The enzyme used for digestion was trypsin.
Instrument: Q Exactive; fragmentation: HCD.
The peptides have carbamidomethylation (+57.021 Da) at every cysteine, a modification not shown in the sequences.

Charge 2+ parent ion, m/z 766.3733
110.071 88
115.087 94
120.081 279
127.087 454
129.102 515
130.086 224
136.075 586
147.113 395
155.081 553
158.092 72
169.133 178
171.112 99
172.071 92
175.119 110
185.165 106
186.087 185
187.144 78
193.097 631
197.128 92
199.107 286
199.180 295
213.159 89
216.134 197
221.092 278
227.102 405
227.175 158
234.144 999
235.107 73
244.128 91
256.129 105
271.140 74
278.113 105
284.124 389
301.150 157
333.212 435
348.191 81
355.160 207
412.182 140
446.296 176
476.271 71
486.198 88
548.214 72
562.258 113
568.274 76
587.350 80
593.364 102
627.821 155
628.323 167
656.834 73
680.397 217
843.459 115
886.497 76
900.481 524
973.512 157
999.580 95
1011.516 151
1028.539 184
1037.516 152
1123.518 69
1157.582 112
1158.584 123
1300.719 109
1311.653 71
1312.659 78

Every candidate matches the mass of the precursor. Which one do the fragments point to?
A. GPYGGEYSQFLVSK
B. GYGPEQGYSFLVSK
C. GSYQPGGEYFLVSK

B.

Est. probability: 99%
Fragment assignments: [(120.081, "Imm-F"), (127.087, "internal-GP-CO"), (129.102, "y1-H2O"), (130.086, "y1-NH3"), (136.075, "Imm-Y"), (147.113, "y1"), (155.081, "internal-GP"), (158.092, "internal-QG-CO"), (185.165, "internal-LV-CO"), (186.087, "internal-QG"), (193.097, "a2"), (199.107, "internal-PE-CO"), (213.159, "internal-LV"), (216.134, "y2-H2O"), (221.092, "b2"), (227.102, "internal-PE"), (234.144, "y2"), (235.107, "internal-SF"), (278.113, "b3"), (284.124, "internal-GPE"), (333.212, "y3"), (348.191, "internal-SFL"), (355.160, "internal-PEQ"), (412.182, "internal-GPEQ"), (446.296, "y4"), (486.198, "b5-H2O"), (593.364, "y5"), (627.821, "y11 2+"), (628.323, "y11 2+ isotope"), (680.397, "y6"), (843.459, "y7"), (900.481, "y8"), (1011.516, "y9-NH3"), (1028.539, "y9"), (1157.582, "y10"), (1158.584, "y10 isotope"), (1311.653, "y12"), (1312.659, "y12 isotope")]